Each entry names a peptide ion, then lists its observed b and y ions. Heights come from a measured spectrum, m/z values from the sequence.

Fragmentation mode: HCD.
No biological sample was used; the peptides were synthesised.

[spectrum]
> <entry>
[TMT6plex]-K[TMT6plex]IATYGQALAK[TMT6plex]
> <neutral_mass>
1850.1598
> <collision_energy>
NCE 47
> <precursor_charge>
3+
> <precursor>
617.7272
         ProductMz relative abundance         assignment
--------------------------------------------------------
           294.218                 50             b(1)^2
           350.760                 35             b(2)^2
           376.276                100               y(1)
           386.278                 64             b(3)^2
           436.802                 38             b(4)^2
           447.313                 90               y(2)
           518.334                 13             b(5)^2
           546.845                 34             b(6)^2
           560.397                 37               y(3)
           587.428                 51               b(1)
           610.874                 28             b(7)^2
           631.434                 23               y(4)
           700.512                 16               b(2)
           759.493                  8               y(5)
           771.549                 16               b(3)
           816.514                 13               y(6)
           979.577                  9               y(7)
          1092.682                  7               b(6)

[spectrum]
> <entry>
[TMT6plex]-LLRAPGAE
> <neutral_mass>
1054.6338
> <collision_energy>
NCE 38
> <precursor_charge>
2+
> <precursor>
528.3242
         ProductMz relative abundance         assignment
--------------------------------------------------------
           148.060                 45               y(1)
           219.098                 32               y(2)
           276.119                  7               y(3)
           342.242                 28             b(4)^2
           343.254                 39               b(1)
           373.172                100               y(4)
           390.768                  4             b(5)^2
           419.279                 22             b(6)^2
           444.209                 26               y(5)
           454.798                 36             b(7)^2
           456.338                 29               b(2)
           600.310                  9               y(6)
           612.439                 13               b(3)
           683.477                  7               b(4)
           713.394                 35               y(7)

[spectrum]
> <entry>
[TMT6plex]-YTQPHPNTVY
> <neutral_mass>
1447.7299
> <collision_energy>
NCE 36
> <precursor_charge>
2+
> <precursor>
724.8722
         ProductMz relative abundance         assignment
--------------------------------------------------------
           182.081                  1               y(1)
           281.150                  1               y(2)
           393.234                 10               b(1)
           428.729                 20             b(5)^2
           477.256                  3             b(6)^2
           494.281                 18               b(2)
           534.277                 29             b(7)^2
           584.801                  9             b(8)^2
           593.293                  9               y(5)
           622.340                100               b(3)
           634.335                  3             b(9)^2
           719.393                 10               b(4)
           856.451                 69               b(5)

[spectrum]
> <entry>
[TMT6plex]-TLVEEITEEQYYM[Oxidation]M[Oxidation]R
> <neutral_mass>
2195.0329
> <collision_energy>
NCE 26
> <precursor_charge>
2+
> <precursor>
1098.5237
         ProductMz relative abundance         assignment
--------------------------------------------------------
           175.119                 20               y(1)
           331.218                 24               b(1)
           444.302                 23               b(2)
           469.190                 19               y(3)
           543.370                 90               b(3)
           672.413                 70               b(4)
           801.456                 82               b(5)
           914.540                100               b(6)
           923.375                 33               y(6)
          1015.587                 45               b(7)
          1052.418                 26               y(7)
          1144.630                 25               b(8)
          1181.460                 24               y(8)
          1273.672                 56               b(9)
          1282.508                 57               y(9)
          1401.731                 59              b(10)
          1524.635                 27              y(11)
          1653.677                 30              y(12)

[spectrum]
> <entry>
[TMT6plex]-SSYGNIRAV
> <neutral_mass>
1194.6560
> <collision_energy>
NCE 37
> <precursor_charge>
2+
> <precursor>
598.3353
         ProductMz relative abundance         assignment
--------------------------------------------------------
           118.086                 11               y(1)
           189.123                 25               y(2)
           317.202                 33               b(1)
           345.224                 12               y(3)
           404.234                 30               b(2)
           458.309                  9               y(4)
           504.277                 92             b(7)^2
           539.796                 14             b(8)^2
           567.298                 35               b(3)
           572.352                  3               y(5)
           624.319                 41               b(4)
           629.373                 15               y(6)
           738.362                100               b(5)
           792.436                 11               y(7)
           851.446                 23               b(6)
           879.468                 19               y(8)

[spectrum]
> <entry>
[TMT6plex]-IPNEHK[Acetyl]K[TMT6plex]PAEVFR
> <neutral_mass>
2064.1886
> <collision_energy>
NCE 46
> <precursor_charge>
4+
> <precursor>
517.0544
         ProductMz relative abundance         assignment
--------------------------------------------------------
           175.119                 30               y(1)
           322.187                  5               y(2)
           343.254                100               b(1)
           359.698                  1             y(6)^2
           410.729                  6             b(5)^2
           421.256                 13               y(3)
           440.307                  2               b(2)
           449.943                  3             b(7)^3
           482.294                  2             b(8)^3
           495.782                  2             b(6)^2
           538.327                 13             y(7)^2
           550.298                  4               y(4)
           554.350                 18               b(3)
           621.336                  8               y(5)
           623.379                  8             y(8)^2
           683.393                 17               b(4)
           691.909                  2             y(9)^2
           718.388                 28               y(6)
           820.451                  4               b(5)

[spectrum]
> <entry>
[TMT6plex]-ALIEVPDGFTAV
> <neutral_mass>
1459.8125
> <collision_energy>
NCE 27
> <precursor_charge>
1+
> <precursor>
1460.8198
         ProductMz relative abundance         assignment
--------------------------------------------------------
           301.207                  4               b(1)
           414.291                  8               b(2)
           527.375                 14               b(3)
           656.418                 43               b(4)
           706.341                 18               y(7)
           755.486                100               b(5)
           805.409                  4               y(8)
           852.539                  2               b(6)
           934.452                  1               y(9)
           967.566                 23               b(7)
          1024.588                  4               b(8)
          1171.656                  9               b(9)
          1272.704                  7              b(10)
          1343.741                  8              b(11)